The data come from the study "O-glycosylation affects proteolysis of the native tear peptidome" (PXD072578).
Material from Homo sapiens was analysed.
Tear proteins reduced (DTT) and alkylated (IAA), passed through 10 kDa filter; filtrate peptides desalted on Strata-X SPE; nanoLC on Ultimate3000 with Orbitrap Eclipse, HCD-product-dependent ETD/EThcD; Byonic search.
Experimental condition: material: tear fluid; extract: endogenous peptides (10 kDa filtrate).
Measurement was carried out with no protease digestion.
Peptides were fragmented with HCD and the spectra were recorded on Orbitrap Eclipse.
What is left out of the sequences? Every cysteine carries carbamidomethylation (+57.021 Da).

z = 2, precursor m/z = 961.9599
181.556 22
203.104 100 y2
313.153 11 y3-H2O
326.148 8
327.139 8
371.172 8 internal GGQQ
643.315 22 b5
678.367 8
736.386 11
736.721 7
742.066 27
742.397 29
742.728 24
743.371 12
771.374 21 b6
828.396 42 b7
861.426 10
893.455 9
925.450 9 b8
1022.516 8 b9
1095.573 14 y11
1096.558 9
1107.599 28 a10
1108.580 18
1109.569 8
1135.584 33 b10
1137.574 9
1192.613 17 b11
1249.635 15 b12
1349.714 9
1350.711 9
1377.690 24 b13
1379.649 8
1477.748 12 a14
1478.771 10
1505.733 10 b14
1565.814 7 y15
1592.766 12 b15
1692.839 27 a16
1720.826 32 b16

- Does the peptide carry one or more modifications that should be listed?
  No.

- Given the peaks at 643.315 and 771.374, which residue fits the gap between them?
  Subtraction gives 128.059, which matches the residue mass of glutamine (Q) (128.059).

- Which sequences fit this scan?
  IDEERQGPPLGGQQSQPS
Match probability: 0.99

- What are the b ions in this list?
  b5, b6, b7, b8, b9, b10, b11, b12, b13, b14, b15 and b16.

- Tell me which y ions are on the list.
  y2, y11 and y15.

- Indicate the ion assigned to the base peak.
  m/z 203.104 corresponds to y2, i.e. the last 2 residues (PS), charge 1+.